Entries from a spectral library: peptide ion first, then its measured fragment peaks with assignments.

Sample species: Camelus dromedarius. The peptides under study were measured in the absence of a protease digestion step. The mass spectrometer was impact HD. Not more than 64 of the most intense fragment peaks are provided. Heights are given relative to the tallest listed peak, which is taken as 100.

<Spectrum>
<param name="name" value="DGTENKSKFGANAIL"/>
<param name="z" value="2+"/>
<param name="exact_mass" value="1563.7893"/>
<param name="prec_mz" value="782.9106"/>
<ms2>
<Peak mass="294.147" rel="81"/>
<Peak mass="299.175" rel="20" assignment="NAI internal"/>
<Peak mass="314.153" rel="23"/>
<Peak mass="316.187" rel="49"/>
<Peak mass="334.177" rel="15"/>
<Peak mass="348.074" rel="15"/>
<Peak mass="351.172" rel="27"/>
<Peak mass="354.210" rel="47"/>
<Peak mass="355.166" rel="20"/>
<Peak mass="359.183" rel="25"/>
<Peak mass="369.180" rel="14"/>
<Peak mass="373.212" rel="100"/>
<Peak mass="385.141" rel="63" assignment="b4-H2O"/>
<Peak mass="388.259" rel="21"/>
<Peak mass="390.180" rel="15" assignment="FGAN internal"/>
<Peak mass="393.219" rel="27"/>
<Peak mass="403.149" rel="89" assignment="b4"/>
<Peak mass="405.215" rel="71"/>
<Peak mass="426.235" rel="21"/>
<Peak mass="427.234" rel="89"/>
<Peak mass="443.252" rel="23"/>
<Peak mass="445.230" rel="17"/>
<Peak mass="476.253" rel="31"/>
<Peak mass="482.265" rel="20"/>
<Peak mass="489.309" rel="51"/>
<Peak mass="491.266" rel="14"/>
<Peak mass="499.180" rel="32" assignment="b5-H2O"/>
<Peak mass="504.251" rel="17" assignment="b9++"/>
<Peak mass="517.192" rel="55" assignment="b5"/>
<Peak mass="528.253" rel="18"/>
<Peak mass="536.274" rel="17"/>
<Peak mass="539.289" rel="26"/>
<Peak mass="546.263" rel="69"/>
<Peak mass="558.304" rel="34"/>
<Peak mass="574.302" rel="39"/>
<Peak mass="588.327" rel="35"/>
<Peak mass="617.339" rel="24"/>
<Peak mass="618.798" rel="14"/>
<Peak mass="628.270" rel="27" assignment="b6-NH3"/>
<Peak mass="645.291" rel="23" assignment="b6"/>
<Peak mass="660.413" rel="17"/>
<Peak mass="660.828" rel="18" assignment="b13++"/>
<Peak mass="676.339" rel="18"/>
<Peak mass="701.408" rel="27"/>
<Peak mass="703.862" rel="16"/>
<Peak mass="705.395" rel="33" assignment="y7"/>
<Peak mass="708.358" rel="31" assignment="b14-H2O++"/>
<Peak mass="725.387" rel="19" assignment="y14++"/>
<Peak mass="732.324" rel="32" assignment="b7"/>
<Peak mass="733.389" rel="18"/>
<Peak mass="741.355" rel="16"/>
<Peak mass="751.366" rel="48"/>
<Peak mass="780.430" rel="95"/>
<Peak mass="786.469" rel="16"/>
<Peak mass="833.498" rel="19" assignment="y8"/>
<Peak mass="860.419" rel="32" assignment="b8"/>
<Peak mass="901.451" rel="22"/>
<Peak mass="918.491" rel="24"/>
<Peak mass="920.532" rel="38" assignment="y9"/>
<Peak mass="925.512" rel="47"/>
<Peak mass="960.482" rel="27"/>
<Peak mass="1048.537" rel="20"/>
<Peak mass="1071.565" rel="19"/>
<Peak mass="1433.719" rel="74" assignment="b14"/>
</ms2>
</Spectrum>
Match confidence: near certain, 99%

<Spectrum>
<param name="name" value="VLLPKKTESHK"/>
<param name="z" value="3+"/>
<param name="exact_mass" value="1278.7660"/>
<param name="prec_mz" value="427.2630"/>
<ms2>
<Peak mass="307.166" rel="10"/>
<Peak mass="315.681" rel="12"/>
<Peak mass="358.859" rel="28"/>
<Peak mass="363.522" rel="9"/>
<Peak mass="364.190" rel="8"/>
<Peak mass="368.694" rel="10"/>
<Peak mass="368.862" rel="36"/>
<Peak mass="385.229" rel="20"/>
<Peak mass="387.707" rel="10"/>
<Peak mass="402.256" rel="11"/>
<Peak mass="417.221" rel="10"/>
<Peak mass="424.478" rel="19"/>
<Peak mass="431.221" rel="36"/>
<Peak mass="433.277" rel="7"/>
<Peak mass="450.243" rel="10"/>
<Peak mass="461.266" rel="9"/>
<Peak mass="468.768" rel="22" assignment="y8-H2O++"/>
<Peak mass="474.237" rel="15"/>
<Peak mass="475.902" rel="10"/>
<Peak mass="476.569" rel="10"/>
<Peak mass="477.772" rel="100" assignment="y8++"/>
<Peak mass="482.244" rel="14"/>
<Peak mass="485.240" rel="29"/>
<Peak mass="499.262" rel="8"/>
<Peak mass="508.267" rel="14"/>
<Peak mass="516.270" rel="33"/>
<Peak mass="517.774" rel="16"/>
<Peak mass="522.813" rel="12"/>
<Peak mass="522.934" rel="25"/>
<Peak mass="528.276" rel="29"/>
<Peak mass="529.353" rel="9"/>
<Peak mass="534.315" rel="58" assignment="y9++"/>
<Peak mass="542.286" rel="22"/>
<Peak mass="555.372" rel="15"/>
<Peak mass="572.817" rel="7"/>
<Peak mass="583.291" rel="13"/>
<Peak mass="590.856" rel="17" assignment="y10++"/>
<Peak mass="601.295" rel="19" assignment="y5"/>
<Peak mass="607.867" rel="7"/>
<Peak mass="610.335" rel="18"/>
<Peak mass="613.325" rel="23"/>
<Peak mass="627.357" rel="73"/>
<Peak mass="630.349" rel="17"/>
<Peak mass="660.330" rel="12"/>
<Peak mass="697.347" rel="11"/>
<Peak mass="711.383" rel="11" assignment="y6-H2O"/>
<Peak mass="729.388" rel="25" assignment="y6"/>
<Peak mass="788.409" rel="14"/>
<Peak mass="826.436" rel="15"/>
<Peak mass="852.480" rel="24"/>
<Peak mass="857.481" rel="8" assignment="y7"/>
<Peak mass="909.513" rel="20"/>
<Peak mass="928.485" rel="13"/>
<Peak mass="954.537" rel="16" assignment="y8"/>
<Peak mass="1034.541" rel="7"/>
<Peak mass="1065.545" rel="16"/>
<Peak mass="1072.557" rel="31"/>
<Peak mass="1139.628" rel="7"/>
<Peak mass="1162.644" rel="12"/>
<Peak mass="1214.730" rel="12"/>
<Peak mass="1286.763" rel="29"/>
<Peak mass="1290.742" rel="13"/>
<Peak mass="1409.680" rel="21"/>
<Peak mass="1500.869" rel="15"/>
</ms2>
</Spectrum>
Match confidence: near certain, 99%